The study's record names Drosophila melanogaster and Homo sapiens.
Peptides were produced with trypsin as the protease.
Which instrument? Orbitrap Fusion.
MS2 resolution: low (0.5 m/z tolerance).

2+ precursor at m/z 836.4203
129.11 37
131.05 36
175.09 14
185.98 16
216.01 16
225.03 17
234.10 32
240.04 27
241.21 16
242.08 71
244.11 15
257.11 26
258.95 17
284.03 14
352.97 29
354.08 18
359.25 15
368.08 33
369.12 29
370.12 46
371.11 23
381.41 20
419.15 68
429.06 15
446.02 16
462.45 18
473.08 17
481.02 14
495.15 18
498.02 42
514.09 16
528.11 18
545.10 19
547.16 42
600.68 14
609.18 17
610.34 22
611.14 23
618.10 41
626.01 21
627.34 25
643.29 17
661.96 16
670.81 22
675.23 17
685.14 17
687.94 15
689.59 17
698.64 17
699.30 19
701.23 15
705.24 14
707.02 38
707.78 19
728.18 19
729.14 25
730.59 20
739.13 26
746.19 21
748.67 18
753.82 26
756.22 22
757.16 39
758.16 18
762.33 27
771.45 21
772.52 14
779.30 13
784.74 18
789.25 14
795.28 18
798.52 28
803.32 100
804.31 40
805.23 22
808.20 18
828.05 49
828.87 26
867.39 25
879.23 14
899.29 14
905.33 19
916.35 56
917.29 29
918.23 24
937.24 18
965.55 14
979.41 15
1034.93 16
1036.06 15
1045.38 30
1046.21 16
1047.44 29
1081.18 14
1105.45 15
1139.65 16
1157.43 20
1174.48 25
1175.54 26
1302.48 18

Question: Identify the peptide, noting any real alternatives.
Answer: LQQQEELGQAQGQSK
Probability: 0.99
Alternative assignments: none close

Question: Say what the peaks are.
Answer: y(2) +SK = 234.10 | y(4) +GQ = 419.15 | y(5) +Q = 547.16 | y(6) +A = 618.10 | y(7) +Q = 746.19 | y(8) +G = 803.32 | y(9) +L = 916.35 | y(10) +E = 1045.38 | y(11) +E = 1174.48 | y(12) +Q = 1302.48 | b(2) +LQ = 242.08 | b(3) +Q = 370.12 | b(4) +Q = 498.02 | b(5) +E = 627.34 | b(6) +E = 756.22 | y(2)-H2O = 216.01 | y(11)-NH3 = 1157.43 | b(2)-NH3 = 225.03 | b(5)-H2O = 609.18 | a(6) or y(7)-H2O = 728.18 | y(8) isotope = 804.31 | y(9) isotope = 917.29 | y(10) isotope = 1046.21

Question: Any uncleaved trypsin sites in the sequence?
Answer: No missed cleavages.

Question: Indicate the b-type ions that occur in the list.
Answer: b2, b3, b4, b5 and b6.

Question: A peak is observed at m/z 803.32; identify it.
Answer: m/z 803.32 is identified as y(8), representing the last 8 residues (GQAQGQSK), charge 1+.

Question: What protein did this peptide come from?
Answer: Hat-trick, isoform D (htk, Q9VWP5, Drosophila melanogaster), residues 2002 to 2016.